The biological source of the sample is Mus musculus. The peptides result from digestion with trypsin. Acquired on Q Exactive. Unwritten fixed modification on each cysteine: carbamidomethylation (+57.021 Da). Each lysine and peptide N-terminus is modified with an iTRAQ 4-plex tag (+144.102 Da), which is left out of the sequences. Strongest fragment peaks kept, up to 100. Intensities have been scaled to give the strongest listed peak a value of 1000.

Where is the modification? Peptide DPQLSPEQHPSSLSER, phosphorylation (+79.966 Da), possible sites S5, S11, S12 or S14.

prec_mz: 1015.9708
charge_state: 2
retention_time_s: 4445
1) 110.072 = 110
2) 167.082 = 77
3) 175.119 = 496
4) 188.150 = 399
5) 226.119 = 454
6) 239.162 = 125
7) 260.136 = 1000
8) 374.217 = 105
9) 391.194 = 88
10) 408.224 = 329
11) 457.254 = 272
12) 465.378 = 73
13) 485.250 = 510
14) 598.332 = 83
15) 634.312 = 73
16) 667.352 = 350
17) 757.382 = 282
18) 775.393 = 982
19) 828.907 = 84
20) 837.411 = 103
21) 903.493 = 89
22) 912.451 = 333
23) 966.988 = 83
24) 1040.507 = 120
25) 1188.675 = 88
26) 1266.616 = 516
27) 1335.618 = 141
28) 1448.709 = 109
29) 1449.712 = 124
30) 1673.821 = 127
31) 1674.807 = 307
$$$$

Position of the modification: S5. Written out: DPQLS[Phospho]PEQHPSSLSER. Looking at y7 at 775.393, y8 at 912.451 and y11 at 1266.616, the match is with S5, not with S11. Localization to S5 is in line with y7 at 775.393, y8 at 912.451 and y11 at 1266.616; localization to S12 is not. Localization to S5 is in line with y7 at 775.393, y8 at 912.451 and y11 at 1266.616; localization to S14 is not.

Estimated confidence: 99%
Peak assignments: 175.12 is y1; 391.19 is y3; 775.39 is y7; 912.45 is y8; 1040.51 is y9; 1266.62 is y11; 260.14 is b1; 485.25 is b3; 598.33 is b4; 757.38 is y7-H2O; 1335.62 is y12-H3PO4; 1448.71 is y13-H3PO4; 1673.82 is y15-H3PO4; 837.41 is y15-H3PO4++; 667.35 is b5-H3PO4; 457.25 is a3; 966.99 is precursor-H3PO4++; 226.12 is int. PQ; 110.07 is H immonium; 1449.71 is y13-H3PO4 isotope